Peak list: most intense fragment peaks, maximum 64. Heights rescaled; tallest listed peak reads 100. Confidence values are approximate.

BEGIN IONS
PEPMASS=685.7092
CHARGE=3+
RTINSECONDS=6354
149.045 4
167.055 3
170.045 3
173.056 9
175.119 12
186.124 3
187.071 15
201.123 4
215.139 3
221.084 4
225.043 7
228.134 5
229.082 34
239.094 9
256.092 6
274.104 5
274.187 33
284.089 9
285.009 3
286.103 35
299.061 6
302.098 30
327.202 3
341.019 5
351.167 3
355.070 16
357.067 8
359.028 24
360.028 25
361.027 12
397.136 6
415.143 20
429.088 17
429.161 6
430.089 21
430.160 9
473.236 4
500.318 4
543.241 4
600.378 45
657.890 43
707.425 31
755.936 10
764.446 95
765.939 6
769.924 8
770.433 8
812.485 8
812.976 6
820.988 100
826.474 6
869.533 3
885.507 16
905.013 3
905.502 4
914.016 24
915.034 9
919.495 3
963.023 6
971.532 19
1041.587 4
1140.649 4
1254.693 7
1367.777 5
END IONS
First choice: (ac)-ADGELNVDSLITRLLEVR (very strong)
Modifications: acetylation on the N-terminus | Molecular formula: C88H151N25O31 | Error: +2.4 ppm | Share of listed intensity explained: 69% | Cleavages seen: 11 of 17 | From protein: Serine/threonine-protein phosphatase PP1-beta catalytic subunit (Ppp1cb, P62141) | Species: Mus musculus | Neutral mass: 2054.106 Da | Order not shown by the fragments: S9-L10, I11-E16
Peak labels:
173.056,int. DG
175.119,y1
187.071,int. GE
201.123,int. SL
215.139,int. IT
228.134,int. LN
229.082,b2
274.187,y2
284.089,int. DGE-H2O
286.103,b3
302.098,int. DGE
327.202,int. LNV
397.136,b4-H2O
415.143,b4
500.318,y8++
600.378,y10++
657.890,y11++
707.425,y12++
755.936,y13-NH3++
764.446,y13++
820.988,y14++
885.507,y15++
905.013,y16-H2O++
905.502,y16-NH3++
914.016,y16++
963.023,y17-NH3++
971.532,y17++

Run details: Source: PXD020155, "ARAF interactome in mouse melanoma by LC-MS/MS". The sample originates from Mus musculus. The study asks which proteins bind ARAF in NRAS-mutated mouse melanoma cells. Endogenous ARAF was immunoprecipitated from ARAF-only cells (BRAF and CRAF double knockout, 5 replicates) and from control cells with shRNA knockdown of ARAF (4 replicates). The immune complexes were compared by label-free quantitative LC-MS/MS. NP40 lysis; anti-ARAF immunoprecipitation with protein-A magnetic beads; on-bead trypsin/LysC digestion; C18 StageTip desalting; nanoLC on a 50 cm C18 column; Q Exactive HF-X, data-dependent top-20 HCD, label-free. Experimental condition: strain: NRAS-mutated mouse melanoma cells; material: cultured melanoma cells; medium: HAM F-12 with 10% fetal bovine serum; extract: anti-ARAF immunoprecipitation, on-bead tryptic digest. The proteins underwent trypsin digestion. Fragmentation: HCD; instrument: Q Exactive HF-X.